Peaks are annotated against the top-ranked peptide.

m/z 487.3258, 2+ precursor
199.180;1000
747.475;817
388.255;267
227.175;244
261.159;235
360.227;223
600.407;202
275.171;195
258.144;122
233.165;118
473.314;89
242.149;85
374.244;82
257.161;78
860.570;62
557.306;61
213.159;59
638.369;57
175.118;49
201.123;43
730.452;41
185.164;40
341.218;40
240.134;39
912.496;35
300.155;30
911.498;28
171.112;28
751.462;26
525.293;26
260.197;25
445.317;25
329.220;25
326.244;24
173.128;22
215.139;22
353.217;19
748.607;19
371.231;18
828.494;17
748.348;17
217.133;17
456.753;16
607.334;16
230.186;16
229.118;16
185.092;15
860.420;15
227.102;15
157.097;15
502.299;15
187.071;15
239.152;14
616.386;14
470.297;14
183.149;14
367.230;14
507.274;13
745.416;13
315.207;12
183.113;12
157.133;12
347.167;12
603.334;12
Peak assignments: 185.164 -> LV-CO internal, 199.180 -> a2, 213.159 -> LV internal, 227.175 -> b2, 233.165 -> IF-CO internal, 242.149 -> LQ internal, 257.161 -> y2-H2O, 258.144 -> y2-NH3, 261.159 -> IF internal, 275.171 -> y2, 326.244 -> LVL internal, 341.218 -> VLQ internal, 360.227 -> FLV internal, 371.231 -> y3-NH3, 374.244 -> b3, 388.255 -> y3, 470.297 -> y4-NH3, 473.314 -> IFLV internal, 600.407 -> y5, 730.452 -> y6-NH3, 747.475 -> y6
Candidate peptides: {"LIFLVLQK": "99%"}
Mods: none
Elemental formula: C49H84N10O10
Theoretical neutral mass: 972.6372 Da
Matched intensity: 80%
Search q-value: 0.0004
Source protein: Lon protease (lon, O66605)
Species: Aquifex aeolicus

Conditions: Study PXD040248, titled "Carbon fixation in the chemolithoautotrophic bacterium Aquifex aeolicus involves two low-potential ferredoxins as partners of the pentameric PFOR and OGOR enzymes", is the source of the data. The sample derives from Aquifex aeolicus. Shotgun proteomic profiling of the chemolithoautotrophic hyperthermophile Aquifex aeolicus grown on hydrogen, thiosulfate and CO2, to check which carbon fixation enzymes (reverse TCA cycle, putative Wood-Ljungdahl-like pathway) are produced. These two runs are duplicate total-protein extracts prepared with the S-Trap method; there is no experimental contrast. Sample details: strain: VF5; material: cells; medium: SME mineral medium with thiosulfate under H2/CO2; time: late exponential phase; extract: total protein extract (5% SDS), S-Trap digestion. Protein digestion was performed with trypsin. Instrument and fragmentation method: Q Exactive, HCD.